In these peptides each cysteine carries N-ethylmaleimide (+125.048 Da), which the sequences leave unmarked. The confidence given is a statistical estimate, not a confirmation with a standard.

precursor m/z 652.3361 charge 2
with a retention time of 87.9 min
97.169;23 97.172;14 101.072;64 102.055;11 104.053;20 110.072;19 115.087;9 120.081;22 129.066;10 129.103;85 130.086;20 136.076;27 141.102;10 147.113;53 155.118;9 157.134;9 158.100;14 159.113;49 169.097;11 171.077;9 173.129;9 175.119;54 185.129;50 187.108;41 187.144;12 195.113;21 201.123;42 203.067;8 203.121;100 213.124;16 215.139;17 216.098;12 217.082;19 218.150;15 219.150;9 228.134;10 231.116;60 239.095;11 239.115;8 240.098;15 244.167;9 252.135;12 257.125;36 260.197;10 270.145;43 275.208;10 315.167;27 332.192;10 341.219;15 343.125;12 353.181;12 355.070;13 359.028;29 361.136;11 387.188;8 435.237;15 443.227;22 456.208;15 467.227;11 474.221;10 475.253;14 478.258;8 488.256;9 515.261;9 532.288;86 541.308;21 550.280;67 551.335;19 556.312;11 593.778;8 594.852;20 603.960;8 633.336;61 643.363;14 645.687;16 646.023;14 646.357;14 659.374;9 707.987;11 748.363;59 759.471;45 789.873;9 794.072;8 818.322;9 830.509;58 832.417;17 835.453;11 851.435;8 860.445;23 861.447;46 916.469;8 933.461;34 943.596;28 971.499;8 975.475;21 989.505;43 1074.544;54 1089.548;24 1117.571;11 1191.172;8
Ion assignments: 532.288 -> y4 | 550.280 -> y9-H2O(2+) | 101.072 -> imm(Q) | 633.336 -> y5 | 748.363 -> y6 | 175.119 -> y1 | 159.113 -> a2 | 861.447 -> y7 | 989.505 -> y8 | 187.108 -> b2 | 315.167 -> b3 | 136.076 -> imm(Y) | 443.227 -> b4 | 435.237 -> y3 | 1117.571 -> y9 | 169.097 -> b2-H2O | 556.312 -> b5 | 515.261 -> y4-NH3 | 971.499 -> y8-H2O
First choice: SVQQLDTPPYR (99%)
PTMs: none | Chemical formula: C57H90N16O19 | Calculated monoisotopic mass: 1302.6568 Da | Matched intensity: 31% | Cleavages seen: 8 of 10 | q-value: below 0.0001 | Protein: Huntingtin homolog (htt, Q9U999) | Position in protein: 2049-2059 | Organism: Drosophila melanogaster

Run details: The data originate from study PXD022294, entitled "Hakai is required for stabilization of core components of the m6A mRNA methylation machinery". The sample originates from Drosophila melanogaster. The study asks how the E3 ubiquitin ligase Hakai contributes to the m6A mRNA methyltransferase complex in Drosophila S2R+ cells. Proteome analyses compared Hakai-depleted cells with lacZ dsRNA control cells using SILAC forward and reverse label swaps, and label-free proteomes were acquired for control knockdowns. Sample details: strain: S2R+; material: cells; genotype: control knockdown (lacZ dsRNA). The protease here was trypsin. Spectra were recorded on Q Exactive Plus using HCD fragmentation.